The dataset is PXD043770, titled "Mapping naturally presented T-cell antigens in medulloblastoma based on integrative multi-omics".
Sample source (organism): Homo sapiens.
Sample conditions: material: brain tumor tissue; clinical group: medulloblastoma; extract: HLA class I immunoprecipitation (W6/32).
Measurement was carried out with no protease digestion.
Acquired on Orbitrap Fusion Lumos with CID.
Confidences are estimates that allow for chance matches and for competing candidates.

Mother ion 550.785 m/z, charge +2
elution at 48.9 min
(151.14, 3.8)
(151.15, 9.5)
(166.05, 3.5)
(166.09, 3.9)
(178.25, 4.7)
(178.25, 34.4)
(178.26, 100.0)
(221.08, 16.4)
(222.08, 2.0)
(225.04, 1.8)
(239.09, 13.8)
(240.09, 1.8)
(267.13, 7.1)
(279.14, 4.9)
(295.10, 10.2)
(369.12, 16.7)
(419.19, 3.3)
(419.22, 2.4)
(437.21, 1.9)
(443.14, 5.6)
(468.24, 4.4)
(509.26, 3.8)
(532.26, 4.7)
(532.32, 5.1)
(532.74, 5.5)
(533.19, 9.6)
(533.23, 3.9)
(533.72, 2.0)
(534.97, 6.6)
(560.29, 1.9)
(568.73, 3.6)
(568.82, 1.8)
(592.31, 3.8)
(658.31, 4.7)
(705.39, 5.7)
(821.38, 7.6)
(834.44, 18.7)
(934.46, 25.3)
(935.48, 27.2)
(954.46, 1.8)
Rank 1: KTFSQLETF [0.95]
PTMs: none; Calculated mass: 1099.5550 Da; Intensity explained: 19%; Cleavages seen: 4 of 8; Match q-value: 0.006; Protein match: Chaperonin-containing T-complex member BBS12 (BBS12, Q6ZW61); Position in protein: 145-153; Organism: Homo sapiens; Neutral mass: 1099.555 Da; Stretches of unproven order: K1-Q5
Fragment annotation:
(151.14, 3.8) ?
(151.15, 9.5) ?
(166.05, 3.5) ?
(166.09, 3.9) y1
(178.25, 4.7) ?
(178.25, 34.4) ?
(178.26, 100.0) ?
(221.08, 16.4) ?
(222.08, 2.0) ?
(225.04, 1.8) ?
(239.09, 13.8) ?
(240.09, 1.8) ?
(267.13, 7.1) y2
(279.14, 4.9) ?
(295.10, 10.2) ?
(369.12, 16.7) ?
(419.19, 3.3) ?
(419.22, 2.4) ?
(437.21, 1.9) ?
(443.14, 5.6) ?
(468.24, 4.4) b8++
(509.26, 3.8) y4
(532.26, 4.7) ?
(532.32, 5.1) ?
(532.74, 5.5) ?
(533.19, 9.6) ?
(533.23, 3.9) ?
(533.72, 2.0) ?
(534.97, 6.6) ?
(560.29, 1.9) ?
(568.73, 3.6) ?
(568.82, 1.8) ?
(592.31, 3.8) b5
(658.31, 4.7) ?
(705.39, 5.7) b6
(821.38, 7.6) ?
(834.44, 18.7) b7
(934.46, 25.3) ?
(935.48, 27.2) b8
(954.46, 1.8) y8-H2O